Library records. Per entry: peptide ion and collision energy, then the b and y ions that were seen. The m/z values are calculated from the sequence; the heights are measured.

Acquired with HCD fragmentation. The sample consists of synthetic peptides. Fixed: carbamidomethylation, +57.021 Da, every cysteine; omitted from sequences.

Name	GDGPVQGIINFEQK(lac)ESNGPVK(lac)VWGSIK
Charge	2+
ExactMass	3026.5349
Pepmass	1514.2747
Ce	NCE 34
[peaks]
147.113(16) = y1
327.130(14) = b4
347.229(8) = y3
404.250(41) = y4
426.198(18) = b5
590.330(100) = y5
689.398(32) = y6
724.362(11) = b8
889.514(31) = y7
1085.635(12) = y9
1142.657(26) = y10
1343.732(11) = y12
1472.774(19) = y13
//

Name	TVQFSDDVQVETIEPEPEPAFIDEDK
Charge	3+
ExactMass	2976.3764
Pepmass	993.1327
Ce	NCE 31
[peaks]
147.113(15) = y1
201.123(39) = b2
262.140(29) = y2
310.150(10) = y5^2
329.182(50) = b3
391.182(13) = y3
467.729(16) = y8^2
476.250(19) = b4
506.209(51) = y4
563.282(9) = b5
580.777(29) = y10^2
619.293(33) = y5
645.298(3) = y11^2
678.309(8) = b6
693.825(31) = y12^2
758.346(2) = y13^2
766.362(30) = y6
793.336(34) = b7
837.399(12) = y7
865.412(10) = y15^2
892.405(29) = b8
934.452(100) = y8
1020.463(29) = b9
1043.497(3) = y18^2
1063.494(7) = y9
1119.532(13) = b10
1160.547(86) = y10
1248.574(2) = b11
1289.590(2) = y11
1349.622(4) = b12
1386.642(93) = y12
1462.706(1) = b13
1515.685(12) = y13
1591.749(2) = b14
1628.769(4) = y14
//

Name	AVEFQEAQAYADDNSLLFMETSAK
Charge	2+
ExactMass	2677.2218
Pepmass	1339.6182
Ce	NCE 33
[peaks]
147.113(11) = y1
171.113(67) = b2
218.150(16) = y2
300.155(74) = b3
305.182(33) = y3
406.230(60) = y4
447.224(22) = b4
535.272(46) = y5
575.282(19) = b5
666.313(85) = y6
704.325(31) = b6
775.362(18) = b7
813.381(100) = y7
903.421(11) = b8
926.465(61) = y8
974.458(20) = b9
1039.549(16) = y9
1126.581(22) = y10
1137.521(5) = b10
1240.624(28) = y11
1355.651(18) = y12
1470.678(34) = y13
1541.715(49) = y14
1704.779(44) = y15
1775.816(30) = y16
1903.874(5) = y17
1974.911(7) = y18
//